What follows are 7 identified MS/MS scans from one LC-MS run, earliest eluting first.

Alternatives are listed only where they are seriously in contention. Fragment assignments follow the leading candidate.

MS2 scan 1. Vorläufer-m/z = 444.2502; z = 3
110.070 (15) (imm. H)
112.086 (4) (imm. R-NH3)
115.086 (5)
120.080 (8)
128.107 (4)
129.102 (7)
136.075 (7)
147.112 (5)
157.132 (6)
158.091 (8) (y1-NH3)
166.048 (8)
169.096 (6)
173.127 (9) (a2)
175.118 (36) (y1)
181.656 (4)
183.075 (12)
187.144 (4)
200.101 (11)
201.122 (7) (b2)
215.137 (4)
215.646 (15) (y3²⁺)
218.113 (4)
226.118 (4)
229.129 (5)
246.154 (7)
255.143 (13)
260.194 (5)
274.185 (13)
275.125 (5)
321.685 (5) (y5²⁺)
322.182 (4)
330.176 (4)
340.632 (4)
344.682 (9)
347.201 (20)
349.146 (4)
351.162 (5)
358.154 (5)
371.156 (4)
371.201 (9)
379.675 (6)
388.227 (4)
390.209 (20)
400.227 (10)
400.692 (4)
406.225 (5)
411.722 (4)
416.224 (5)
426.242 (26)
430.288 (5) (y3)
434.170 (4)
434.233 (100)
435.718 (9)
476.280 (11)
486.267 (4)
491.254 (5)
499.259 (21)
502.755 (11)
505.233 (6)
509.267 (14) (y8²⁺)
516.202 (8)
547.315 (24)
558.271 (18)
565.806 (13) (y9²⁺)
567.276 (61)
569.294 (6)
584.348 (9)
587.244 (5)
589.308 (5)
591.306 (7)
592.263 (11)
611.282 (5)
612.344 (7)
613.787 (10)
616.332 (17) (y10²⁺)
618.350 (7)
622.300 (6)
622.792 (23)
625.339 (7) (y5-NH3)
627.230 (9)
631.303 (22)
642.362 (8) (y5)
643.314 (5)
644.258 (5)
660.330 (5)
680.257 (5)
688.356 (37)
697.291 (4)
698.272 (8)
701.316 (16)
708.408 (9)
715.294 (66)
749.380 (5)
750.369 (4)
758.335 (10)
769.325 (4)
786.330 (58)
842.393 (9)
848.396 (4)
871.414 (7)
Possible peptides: {"VTITHHPDVRR": 0.90}
Matched intensity: 14%
Protein match: Broad-specificity linear acyl-CoA dehydrogenase FadE5 (fadE5, O53666)
Residues: 343-353
Order taken from the database: T4-H6, P7-D8, V9-R10
Another precursor seems to contribute: AQERDDALSTAR [z=3] - 200.10: b2; 246.15: y2; 347.20: y3; 434.23: y4; 547.32: y5; 618.35: y6; 715.29: b6; 786.33: b7

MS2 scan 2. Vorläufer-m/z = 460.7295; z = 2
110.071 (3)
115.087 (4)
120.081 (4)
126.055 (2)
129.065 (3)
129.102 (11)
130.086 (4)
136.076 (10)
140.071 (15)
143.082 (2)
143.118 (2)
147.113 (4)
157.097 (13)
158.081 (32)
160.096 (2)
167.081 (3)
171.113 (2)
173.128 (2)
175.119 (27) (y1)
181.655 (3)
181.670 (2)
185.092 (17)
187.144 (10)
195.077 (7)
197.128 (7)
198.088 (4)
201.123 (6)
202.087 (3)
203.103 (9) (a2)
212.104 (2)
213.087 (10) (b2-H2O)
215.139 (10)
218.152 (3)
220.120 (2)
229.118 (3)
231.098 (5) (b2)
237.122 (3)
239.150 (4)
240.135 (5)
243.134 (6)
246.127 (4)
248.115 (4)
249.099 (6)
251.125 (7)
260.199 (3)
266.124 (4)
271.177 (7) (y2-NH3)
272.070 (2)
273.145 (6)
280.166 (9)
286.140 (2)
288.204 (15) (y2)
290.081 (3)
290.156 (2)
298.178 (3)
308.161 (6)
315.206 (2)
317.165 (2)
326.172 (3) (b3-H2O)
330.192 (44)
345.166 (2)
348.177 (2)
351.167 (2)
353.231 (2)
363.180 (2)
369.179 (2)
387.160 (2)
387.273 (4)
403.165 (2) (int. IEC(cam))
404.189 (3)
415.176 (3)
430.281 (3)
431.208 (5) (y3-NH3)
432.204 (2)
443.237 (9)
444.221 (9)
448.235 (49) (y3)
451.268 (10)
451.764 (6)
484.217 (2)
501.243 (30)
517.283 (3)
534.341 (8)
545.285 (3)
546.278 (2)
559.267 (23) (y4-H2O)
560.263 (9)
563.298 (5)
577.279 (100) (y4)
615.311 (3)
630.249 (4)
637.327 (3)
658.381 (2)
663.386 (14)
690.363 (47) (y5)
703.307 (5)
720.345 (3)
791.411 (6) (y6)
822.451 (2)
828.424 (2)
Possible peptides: {"ETIEC(cam)LR": 0.99}
Matched intensity: 39%
Protein match: Hypothetical oxidoreductase (Rv3093c, O05772)
Residues: 119-125
Order taken from the database: none

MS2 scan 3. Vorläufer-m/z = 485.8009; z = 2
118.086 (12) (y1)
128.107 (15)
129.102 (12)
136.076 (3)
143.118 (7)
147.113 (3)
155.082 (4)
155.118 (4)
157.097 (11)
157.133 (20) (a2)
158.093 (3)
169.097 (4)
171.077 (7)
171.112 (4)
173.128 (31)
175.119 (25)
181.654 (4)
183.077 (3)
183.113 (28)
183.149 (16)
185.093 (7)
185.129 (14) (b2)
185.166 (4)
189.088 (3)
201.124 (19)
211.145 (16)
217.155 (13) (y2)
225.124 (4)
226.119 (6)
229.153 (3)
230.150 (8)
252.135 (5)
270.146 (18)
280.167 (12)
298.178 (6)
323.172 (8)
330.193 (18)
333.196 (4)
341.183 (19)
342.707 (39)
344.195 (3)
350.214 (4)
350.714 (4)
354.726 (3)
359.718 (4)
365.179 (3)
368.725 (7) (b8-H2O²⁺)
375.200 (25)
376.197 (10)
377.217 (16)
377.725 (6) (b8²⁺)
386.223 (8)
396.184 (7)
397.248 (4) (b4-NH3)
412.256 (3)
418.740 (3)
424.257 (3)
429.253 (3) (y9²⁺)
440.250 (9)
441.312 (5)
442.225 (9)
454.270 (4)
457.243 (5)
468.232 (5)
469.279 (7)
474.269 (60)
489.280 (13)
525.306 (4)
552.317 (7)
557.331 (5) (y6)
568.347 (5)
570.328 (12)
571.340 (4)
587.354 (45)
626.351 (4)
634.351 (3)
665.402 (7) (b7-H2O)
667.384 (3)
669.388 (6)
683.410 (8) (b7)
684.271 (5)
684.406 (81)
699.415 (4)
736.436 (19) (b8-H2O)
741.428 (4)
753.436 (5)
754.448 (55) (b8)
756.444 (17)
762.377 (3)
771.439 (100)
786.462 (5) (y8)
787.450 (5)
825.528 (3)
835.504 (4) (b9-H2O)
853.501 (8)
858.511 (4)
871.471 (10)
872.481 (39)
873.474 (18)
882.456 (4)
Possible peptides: {"LATKPATAVV": 0.99}
Matched intensity: 15%
Protein match: Possible monooxygenase (Rv1936, P95278)
Residues: 360-369
Order taken from the database: T3-K4, P5-T7
Another precursor seems to contribute: VTSPLVAER [z=2] - 175.12: y1; 201.12: b2; 375.20: y3; 474.27: y4; 587.35: y5; 684.41: y6; 771.44: y7; 872.48: y8

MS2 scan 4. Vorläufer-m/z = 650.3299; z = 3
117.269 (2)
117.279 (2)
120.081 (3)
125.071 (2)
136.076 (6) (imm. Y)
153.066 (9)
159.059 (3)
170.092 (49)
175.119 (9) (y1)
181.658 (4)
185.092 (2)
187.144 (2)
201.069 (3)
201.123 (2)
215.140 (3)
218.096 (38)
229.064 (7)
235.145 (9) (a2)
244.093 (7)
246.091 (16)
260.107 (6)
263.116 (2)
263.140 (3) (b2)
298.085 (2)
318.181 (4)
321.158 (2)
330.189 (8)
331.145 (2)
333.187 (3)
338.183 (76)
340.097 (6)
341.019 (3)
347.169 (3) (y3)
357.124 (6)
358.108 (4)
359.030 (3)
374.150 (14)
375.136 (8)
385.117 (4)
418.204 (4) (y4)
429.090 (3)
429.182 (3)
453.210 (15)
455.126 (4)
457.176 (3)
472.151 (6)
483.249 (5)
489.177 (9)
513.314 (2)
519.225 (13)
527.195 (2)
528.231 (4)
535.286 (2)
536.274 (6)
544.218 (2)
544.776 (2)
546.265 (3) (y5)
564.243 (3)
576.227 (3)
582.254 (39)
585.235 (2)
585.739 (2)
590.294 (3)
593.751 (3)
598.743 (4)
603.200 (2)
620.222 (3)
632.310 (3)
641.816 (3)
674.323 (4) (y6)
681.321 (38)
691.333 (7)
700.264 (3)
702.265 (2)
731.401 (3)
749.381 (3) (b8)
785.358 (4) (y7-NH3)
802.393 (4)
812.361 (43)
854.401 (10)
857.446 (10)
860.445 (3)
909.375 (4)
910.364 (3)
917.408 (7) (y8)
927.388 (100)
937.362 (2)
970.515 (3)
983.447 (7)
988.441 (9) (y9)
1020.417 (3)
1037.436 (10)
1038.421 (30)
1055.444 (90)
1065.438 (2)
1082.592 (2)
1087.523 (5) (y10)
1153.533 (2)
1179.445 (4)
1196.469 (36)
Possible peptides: {"VYVTGSAALVADQQQAGDR": 0.90}
Matched intensity: 7%
Protein match: Siderophore exporter MmpL5 (mmpL5, P9WJV1)
Residues: 184-202
Order taken from the database: V1-Y2, V3-A8, D12-Q13, G17-D18
Another precursor seems to contribute: NMQDMVEDYR [z=2] - 246.09: b2; 338.18: y2; 374.15: b3; 453.21: y3; 489.18: b4; 582.25: y4; 620.22: b5; 681.32: y5; 812.36: y6; 927.39: y7; 1055.44: y8

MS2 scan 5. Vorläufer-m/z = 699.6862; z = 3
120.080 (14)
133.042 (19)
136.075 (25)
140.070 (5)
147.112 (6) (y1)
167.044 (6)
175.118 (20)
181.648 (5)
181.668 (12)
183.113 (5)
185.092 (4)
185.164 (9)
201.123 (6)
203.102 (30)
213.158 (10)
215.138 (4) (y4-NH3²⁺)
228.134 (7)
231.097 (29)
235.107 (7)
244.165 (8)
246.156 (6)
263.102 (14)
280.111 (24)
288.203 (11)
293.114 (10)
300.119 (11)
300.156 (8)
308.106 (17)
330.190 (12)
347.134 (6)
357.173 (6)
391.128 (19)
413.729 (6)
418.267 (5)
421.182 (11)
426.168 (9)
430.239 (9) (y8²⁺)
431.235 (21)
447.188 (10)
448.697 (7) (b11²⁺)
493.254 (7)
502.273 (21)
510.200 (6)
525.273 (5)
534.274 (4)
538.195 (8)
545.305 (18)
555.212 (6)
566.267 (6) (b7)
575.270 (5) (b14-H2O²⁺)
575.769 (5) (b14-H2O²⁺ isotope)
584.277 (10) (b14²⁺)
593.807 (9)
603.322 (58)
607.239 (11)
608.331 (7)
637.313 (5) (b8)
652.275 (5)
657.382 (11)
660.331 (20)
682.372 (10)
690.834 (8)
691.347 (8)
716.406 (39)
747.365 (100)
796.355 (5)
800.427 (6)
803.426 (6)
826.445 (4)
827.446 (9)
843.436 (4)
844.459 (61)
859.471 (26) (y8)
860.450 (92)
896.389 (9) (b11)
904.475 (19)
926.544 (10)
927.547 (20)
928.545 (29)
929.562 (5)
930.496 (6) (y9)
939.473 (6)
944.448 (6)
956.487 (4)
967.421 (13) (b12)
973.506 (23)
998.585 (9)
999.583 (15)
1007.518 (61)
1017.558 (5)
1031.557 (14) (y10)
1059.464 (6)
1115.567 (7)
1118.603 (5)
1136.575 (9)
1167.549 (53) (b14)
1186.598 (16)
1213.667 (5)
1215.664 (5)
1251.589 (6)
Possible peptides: {"GAHTGAAASGDAVTAPMQGTVVK": 0.90}
Matched intensity: 13%
Protein match: Biotin-dependent acyl-coenzyme A carboxylase alpha3 subunit (accA3, P96890)
Residues: 522-544
Order taken from the database: G1-A7, S9-D11, P16-V22
Another precursor seems to contribute: TEC(cam)FLSDQEIR [z=2] - 175.12: y1; 231.10: b2; 288.20: y2; 391.13: b3; 538.20: b4; 545.31: y4; 660.33: y5; 747.37: y6; 860.45: y7; 1007.52: y8

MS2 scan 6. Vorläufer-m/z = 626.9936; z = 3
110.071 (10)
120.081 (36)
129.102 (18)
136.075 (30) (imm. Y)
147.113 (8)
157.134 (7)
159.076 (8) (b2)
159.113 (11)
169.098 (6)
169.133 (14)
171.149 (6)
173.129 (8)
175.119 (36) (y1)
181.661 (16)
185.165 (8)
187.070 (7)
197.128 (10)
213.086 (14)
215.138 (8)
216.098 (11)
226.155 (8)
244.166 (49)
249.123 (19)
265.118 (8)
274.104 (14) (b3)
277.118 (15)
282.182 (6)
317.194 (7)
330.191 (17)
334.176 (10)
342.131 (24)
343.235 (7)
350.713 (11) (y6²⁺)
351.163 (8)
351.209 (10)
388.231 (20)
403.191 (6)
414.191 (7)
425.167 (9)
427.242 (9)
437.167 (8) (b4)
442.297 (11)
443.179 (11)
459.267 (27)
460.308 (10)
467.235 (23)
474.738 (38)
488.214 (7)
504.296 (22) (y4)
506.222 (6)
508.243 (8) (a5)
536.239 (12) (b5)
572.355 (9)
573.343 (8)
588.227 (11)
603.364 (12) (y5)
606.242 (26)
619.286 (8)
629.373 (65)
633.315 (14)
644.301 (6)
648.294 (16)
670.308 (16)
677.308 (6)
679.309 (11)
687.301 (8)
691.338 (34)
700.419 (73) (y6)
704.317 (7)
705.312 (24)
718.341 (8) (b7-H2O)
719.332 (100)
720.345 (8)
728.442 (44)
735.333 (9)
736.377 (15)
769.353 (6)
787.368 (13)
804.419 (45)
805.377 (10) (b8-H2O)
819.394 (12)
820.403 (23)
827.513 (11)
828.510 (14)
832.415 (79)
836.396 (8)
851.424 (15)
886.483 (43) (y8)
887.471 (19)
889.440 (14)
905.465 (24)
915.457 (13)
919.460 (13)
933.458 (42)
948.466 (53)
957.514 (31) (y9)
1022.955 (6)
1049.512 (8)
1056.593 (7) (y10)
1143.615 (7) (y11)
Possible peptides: {"TGDYVTVSVAGEPVMVVR": 0.99}
Matched intensity: 19%
Protein match: Possible dioxygenase (Rv3161c, O53311)
Residues: 65-82
Order taken from the database: T1-G2, T6-V7, G11-E12, M15-V17

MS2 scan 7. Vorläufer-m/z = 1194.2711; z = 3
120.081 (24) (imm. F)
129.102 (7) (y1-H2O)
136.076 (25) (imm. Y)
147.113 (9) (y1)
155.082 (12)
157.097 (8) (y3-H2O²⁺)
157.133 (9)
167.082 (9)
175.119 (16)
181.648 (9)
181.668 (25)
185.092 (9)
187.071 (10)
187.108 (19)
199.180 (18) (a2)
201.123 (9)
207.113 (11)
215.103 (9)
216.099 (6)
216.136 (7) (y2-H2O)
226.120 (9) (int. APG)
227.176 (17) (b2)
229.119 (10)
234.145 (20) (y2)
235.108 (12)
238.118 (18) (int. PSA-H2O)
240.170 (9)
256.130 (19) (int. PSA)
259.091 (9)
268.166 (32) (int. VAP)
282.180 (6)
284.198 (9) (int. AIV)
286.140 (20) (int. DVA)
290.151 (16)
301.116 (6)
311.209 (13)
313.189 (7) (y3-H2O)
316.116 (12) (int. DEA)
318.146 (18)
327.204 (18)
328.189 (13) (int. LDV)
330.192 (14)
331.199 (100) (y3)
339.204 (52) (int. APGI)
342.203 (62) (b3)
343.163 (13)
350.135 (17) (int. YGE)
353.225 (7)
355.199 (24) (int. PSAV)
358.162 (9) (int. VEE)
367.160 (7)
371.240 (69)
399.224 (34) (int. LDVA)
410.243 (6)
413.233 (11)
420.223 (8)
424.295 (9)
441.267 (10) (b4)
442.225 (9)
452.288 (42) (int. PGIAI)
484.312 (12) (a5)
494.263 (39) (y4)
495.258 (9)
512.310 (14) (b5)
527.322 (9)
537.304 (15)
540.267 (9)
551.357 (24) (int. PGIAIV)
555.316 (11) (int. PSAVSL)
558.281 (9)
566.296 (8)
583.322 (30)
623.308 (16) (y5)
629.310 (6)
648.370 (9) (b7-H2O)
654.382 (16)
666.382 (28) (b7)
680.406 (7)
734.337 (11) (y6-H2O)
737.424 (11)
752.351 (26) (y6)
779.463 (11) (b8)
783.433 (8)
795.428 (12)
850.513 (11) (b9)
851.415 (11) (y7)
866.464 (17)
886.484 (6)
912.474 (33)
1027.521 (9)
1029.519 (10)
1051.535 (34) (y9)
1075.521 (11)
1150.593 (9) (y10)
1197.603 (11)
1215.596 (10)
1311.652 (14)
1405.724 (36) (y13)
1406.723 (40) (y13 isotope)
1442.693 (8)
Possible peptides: {"LLDVAPGIAIVDEAYGEFSSQPSAVSLVEEYPSK": 0.99}
Matched intensity: 58%
Protein match: Histidinol-phosphate aminotransferase (hisC, P9WML7)
Residues: 190-223
Order taken from the database: P6-G7, I10-Q21, P22-A24, S26-L27

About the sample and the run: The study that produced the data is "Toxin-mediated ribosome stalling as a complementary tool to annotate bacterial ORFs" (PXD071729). Material from Mycobacterium tuberculosis H37Rv was analysed. Enzyme used for proteolysis: trypsin. Spectra were acquired on Orbitrap Eclipse.